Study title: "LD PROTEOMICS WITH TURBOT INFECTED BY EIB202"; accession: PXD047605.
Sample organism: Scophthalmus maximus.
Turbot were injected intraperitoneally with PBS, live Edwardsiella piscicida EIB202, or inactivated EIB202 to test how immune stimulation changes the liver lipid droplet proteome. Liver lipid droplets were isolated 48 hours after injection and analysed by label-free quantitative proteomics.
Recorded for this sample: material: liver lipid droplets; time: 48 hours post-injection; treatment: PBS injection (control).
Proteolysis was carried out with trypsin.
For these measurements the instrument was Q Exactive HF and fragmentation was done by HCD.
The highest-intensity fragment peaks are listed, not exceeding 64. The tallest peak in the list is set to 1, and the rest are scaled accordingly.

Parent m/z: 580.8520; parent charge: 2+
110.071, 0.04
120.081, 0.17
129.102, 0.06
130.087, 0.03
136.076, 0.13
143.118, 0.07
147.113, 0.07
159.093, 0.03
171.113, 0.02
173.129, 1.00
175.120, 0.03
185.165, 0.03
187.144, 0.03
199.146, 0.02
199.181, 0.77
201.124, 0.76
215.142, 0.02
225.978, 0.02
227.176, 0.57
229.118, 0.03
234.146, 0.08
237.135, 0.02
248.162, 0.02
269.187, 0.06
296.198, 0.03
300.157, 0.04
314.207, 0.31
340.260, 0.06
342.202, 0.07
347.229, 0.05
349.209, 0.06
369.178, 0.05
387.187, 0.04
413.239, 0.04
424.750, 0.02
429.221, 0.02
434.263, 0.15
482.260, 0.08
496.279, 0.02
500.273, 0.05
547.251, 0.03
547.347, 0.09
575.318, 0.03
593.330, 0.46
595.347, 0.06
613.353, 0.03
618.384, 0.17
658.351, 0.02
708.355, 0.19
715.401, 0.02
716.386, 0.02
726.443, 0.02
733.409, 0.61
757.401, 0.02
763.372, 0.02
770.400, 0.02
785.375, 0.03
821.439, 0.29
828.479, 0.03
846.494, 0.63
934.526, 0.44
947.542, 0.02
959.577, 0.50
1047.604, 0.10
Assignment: SLLLDALSLSK at M+1
Match confidence: 0.90
Bonds covered: 9 of 10; Neutral mass: 1159.689 Da (M+1 peak)
Peak assignments: y1-H2O at 129.102, y1-NH3 at 130.087, y1 at 147.113, a2 at 173.129, int LL-CO at 199.181, b2 at 201.124, int LL at 227.176, int LD at 229.118, y2 at 234.146, b3-H2O at 296.198, int LDA at 300.157, b3 at 314.207, int LLL at 340.260, int LLD at 342.202, y3 at 347.229, int DALS at 387.187, int LLDA at 413.239, y4 at 434.263, y5 at 547.347, b6-H2O at 595.347, b6 at 613.353, y6 at 618.384, y7-H2O at 715.401, y7-NH3 at 716.386, b7 at 726.443, y7 at 733.409, y8-H2O at 828.479, y8 at 846.494, y9 at 959.577